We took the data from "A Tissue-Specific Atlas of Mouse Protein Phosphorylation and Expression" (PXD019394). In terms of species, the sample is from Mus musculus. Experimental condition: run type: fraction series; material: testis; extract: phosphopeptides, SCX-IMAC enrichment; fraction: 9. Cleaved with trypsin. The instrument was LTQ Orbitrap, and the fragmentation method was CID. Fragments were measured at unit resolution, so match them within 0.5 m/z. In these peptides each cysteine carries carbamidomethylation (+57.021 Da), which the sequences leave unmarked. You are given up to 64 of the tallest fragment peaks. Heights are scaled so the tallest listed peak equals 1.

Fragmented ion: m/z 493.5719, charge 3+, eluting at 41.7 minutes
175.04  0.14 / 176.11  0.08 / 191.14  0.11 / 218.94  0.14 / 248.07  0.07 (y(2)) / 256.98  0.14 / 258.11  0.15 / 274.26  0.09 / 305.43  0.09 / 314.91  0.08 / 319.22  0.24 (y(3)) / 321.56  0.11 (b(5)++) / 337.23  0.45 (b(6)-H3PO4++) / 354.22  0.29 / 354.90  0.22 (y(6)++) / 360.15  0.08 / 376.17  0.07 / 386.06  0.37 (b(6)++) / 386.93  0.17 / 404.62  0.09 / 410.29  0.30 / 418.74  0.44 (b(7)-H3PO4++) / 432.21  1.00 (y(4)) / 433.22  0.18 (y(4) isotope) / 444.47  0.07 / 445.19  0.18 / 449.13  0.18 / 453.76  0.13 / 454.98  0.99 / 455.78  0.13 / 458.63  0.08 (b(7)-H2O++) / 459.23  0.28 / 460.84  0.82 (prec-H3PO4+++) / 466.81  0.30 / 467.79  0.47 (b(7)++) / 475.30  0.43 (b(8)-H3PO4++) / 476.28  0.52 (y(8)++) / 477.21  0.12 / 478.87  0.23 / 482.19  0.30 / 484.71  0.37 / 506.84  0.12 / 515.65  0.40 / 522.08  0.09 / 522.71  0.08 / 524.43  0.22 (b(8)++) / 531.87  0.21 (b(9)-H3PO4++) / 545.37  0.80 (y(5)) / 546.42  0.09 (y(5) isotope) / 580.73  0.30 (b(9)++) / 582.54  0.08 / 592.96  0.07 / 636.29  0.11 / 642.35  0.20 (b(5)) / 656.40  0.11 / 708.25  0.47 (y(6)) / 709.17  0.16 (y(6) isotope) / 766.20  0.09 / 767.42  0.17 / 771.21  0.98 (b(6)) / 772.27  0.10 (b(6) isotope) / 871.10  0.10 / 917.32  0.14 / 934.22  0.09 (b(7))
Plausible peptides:
1) RFS[Phospho]GNEYILATK (99%)
Modified residues: phosphorylation on S3
Elemental formula: C63H100N17O22P
Theoretical neutral mass: 1477.6966 Da
Intensity explained: 57%
Cleavages seen: 7 of 11
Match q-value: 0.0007
Organism: Mus musculus
Precursor neutral mass: 1477.694 Da
Stretches of unproven order: R1-G4, T11-K12